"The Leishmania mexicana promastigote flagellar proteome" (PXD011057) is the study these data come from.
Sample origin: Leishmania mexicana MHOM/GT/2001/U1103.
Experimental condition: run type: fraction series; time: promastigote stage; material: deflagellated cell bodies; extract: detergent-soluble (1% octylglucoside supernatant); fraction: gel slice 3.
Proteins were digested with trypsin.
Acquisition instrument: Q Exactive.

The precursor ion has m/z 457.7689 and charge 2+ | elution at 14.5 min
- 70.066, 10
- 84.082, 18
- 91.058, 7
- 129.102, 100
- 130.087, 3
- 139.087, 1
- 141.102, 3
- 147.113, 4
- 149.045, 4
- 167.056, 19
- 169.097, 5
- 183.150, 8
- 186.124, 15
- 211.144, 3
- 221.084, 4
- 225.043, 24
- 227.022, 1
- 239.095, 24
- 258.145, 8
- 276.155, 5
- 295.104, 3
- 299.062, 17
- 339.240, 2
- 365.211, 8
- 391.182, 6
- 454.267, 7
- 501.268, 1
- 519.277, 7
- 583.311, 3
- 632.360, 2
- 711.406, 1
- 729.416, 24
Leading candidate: GKPIKDEK
Certainty: confident
Formula: C40H71N11O13 | Calculated mass: 913.5233 Da | Explained intensity: 66% | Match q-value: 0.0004 | Taxon: Leishmania mexicana | Residues whose order the peaks leave open: G1-K2
Matched peaks:
  129.102 y1-H2O
  729.416 y6
  84.082 Imm-K-NH3
  186.124 b2
  70.066 Imm-P
  365.211 y6++
  258.145 y2-H2O
  519.277 y4
  454.267 PIKD internal
  391.182 y3
  169.097 b2-NH3
  276.155 y2
  147.113 y1
  583.311 PIKDE internal
  130.087 y1-NH3
  632.360 y5
  339.240 KPI internal
  711.406 y6-H2O
  501.268 y4-H2O